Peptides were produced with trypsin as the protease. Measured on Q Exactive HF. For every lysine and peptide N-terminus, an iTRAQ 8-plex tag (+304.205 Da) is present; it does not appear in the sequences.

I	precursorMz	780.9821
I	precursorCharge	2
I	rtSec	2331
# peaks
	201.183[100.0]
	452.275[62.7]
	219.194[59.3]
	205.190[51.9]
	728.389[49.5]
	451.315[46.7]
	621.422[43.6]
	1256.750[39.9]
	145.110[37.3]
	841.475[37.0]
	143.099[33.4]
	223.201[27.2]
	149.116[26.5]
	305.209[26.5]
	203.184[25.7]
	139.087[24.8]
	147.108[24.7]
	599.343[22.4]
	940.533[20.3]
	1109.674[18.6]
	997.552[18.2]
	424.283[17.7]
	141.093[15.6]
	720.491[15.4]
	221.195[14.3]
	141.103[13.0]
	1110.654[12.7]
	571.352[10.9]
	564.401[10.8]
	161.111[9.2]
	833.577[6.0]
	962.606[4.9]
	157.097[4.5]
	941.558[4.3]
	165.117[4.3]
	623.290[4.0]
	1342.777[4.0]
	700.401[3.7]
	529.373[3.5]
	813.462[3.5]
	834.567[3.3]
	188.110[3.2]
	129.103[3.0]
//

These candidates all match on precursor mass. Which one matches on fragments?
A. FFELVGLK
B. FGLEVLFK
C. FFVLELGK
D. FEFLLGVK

The answer is A. Matched b and y fragment ions: 14 for A, 4 for B, 8 for C and 8 for D.

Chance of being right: 99%
Peaks accounted for:
129.103: int(VG-CO)
157.097: int(VG)
305.209: intact tag
424.283: a1
451.315: y1
452.275: b1
564.401: y2
571.352: a2
599.343: b2
621.422: y3
700.401: a3
720.491: y4
728.389: b3
833.577: y5
841.475: b4
940.533: b5
962.606: y6
997.552: b6
1109.674: y7
1110.654: b7